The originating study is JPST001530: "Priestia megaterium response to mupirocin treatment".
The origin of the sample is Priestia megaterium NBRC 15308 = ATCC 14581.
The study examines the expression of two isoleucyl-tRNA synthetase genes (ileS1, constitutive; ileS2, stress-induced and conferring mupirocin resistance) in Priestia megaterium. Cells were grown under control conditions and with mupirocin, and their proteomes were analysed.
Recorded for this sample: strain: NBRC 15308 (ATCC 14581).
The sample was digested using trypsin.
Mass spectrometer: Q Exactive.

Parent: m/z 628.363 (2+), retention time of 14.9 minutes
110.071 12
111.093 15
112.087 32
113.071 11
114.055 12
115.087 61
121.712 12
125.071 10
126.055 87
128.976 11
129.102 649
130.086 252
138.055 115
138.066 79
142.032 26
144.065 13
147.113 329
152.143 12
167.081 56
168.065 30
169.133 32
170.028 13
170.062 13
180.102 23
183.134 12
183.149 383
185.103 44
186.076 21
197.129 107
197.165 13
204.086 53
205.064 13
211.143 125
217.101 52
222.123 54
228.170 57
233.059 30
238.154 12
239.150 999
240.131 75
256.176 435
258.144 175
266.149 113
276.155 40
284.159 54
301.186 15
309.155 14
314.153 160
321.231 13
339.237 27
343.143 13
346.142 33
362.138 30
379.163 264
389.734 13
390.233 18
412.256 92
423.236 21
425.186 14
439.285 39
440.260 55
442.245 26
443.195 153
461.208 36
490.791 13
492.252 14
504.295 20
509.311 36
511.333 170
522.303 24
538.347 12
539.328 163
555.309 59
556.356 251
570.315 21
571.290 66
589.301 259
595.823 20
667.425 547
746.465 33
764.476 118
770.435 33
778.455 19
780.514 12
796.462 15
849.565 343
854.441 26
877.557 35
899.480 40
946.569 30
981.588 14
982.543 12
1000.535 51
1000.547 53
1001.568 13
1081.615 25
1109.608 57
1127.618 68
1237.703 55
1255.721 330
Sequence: VRPSVKPICEK
Conf.: 99%
Mods: none; Molecular formula: C55H98N16O15S; Bond coverage: 8 of 10; Source protein: Large ribosomal subunit protein bL36 (rpmJ, A0A6H1NXP7); Location: 3-13; Protein's organism: Priestia megaterium
Annotation: 147.113 = y1 | 276.155 = y2 | 379.163 = y3 | 492.252 = y4 | 589.301 = y5 | 1000.547 = y9 | 256.176 = b2 | 440.260 = b4 | 539.328 = b5 | 667.425 = b6 | 764.476 = b7 | 877.557 = b8 | 439.285 = b8 2+ | 490.791 = b9 2+ | 1109.608 = b10 | 555.309 = b10 2+ | 129.102 = y1-H2O | 130.086 = y1-NH3 | 258.144 = y2-H2O | 362.138 = y3-NH3 | 571.290 = y5-H2O | 982.543 = y9-H2O | 570.315 = y10-NH3 2+ | 239.150 = b2-NH3 | 423.236 = b4-NH3 | 522.303 = b5-NH3 | 746.465 = b7-H2O | 511.333 = a5 | 849.565 = a8 | 1081.615 = a10 | 1255.721 = precursor | 183.149 = internal PI-CO | 205.064 = internal CE-CO | 211.143 = internal PI | 217.101 = internal IC | 228.170 = internal VK | 233.059 = internal CE | 266.149 = internal PSV-H2O | 284.159 = internal PSV | 314.153 = internal PIC | 339.237 = internal KPI | 346.142 = internal ICE | 412.256 = internal PSVK | 442.245 = internal KPIC | 443.195 = internal PICE | 509.311 = internal PSVKP | 112.087 = imm. R-NH3